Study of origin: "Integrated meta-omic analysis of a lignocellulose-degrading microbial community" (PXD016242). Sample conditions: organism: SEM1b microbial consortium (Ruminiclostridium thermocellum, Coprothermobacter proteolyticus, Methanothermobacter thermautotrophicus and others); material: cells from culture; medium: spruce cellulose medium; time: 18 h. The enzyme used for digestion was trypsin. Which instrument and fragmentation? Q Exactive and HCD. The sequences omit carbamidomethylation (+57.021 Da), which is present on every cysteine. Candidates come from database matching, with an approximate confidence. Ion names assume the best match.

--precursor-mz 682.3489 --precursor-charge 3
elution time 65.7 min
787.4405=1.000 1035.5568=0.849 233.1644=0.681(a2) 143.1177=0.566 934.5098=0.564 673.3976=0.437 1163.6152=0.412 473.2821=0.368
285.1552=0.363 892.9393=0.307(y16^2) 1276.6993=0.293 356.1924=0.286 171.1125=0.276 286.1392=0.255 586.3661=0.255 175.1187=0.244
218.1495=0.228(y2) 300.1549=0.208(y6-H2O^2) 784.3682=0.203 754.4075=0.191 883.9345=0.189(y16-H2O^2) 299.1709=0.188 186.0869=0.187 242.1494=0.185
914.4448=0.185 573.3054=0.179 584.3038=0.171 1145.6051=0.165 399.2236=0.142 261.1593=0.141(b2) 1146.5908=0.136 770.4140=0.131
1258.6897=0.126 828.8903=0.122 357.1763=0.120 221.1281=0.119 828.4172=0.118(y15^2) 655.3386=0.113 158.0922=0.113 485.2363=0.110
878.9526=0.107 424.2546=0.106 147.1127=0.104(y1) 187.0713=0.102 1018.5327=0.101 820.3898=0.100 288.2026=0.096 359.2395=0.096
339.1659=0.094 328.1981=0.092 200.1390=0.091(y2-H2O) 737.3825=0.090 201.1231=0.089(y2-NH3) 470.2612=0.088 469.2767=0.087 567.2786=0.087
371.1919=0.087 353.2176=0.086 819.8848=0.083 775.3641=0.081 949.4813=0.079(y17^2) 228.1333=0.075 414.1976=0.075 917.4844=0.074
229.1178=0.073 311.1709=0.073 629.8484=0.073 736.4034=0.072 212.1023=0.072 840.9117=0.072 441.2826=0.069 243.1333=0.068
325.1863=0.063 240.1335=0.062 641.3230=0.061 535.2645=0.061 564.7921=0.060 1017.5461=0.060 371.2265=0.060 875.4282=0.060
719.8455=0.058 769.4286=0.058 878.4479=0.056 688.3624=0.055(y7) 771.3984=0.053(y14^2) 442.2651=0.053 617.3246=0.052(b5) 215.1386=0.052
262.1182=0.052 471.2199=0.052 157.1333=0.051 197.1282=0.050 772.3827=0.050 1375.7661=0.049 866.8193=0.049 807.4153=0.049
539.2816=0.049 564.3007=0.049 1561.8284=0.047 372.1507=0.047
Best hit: FIENLEIFSLLANVADAK with a potassium ion in place of a proton (+37.956 Da) (unlocalised), about even
Precursor neutral mass: 2044.025 Da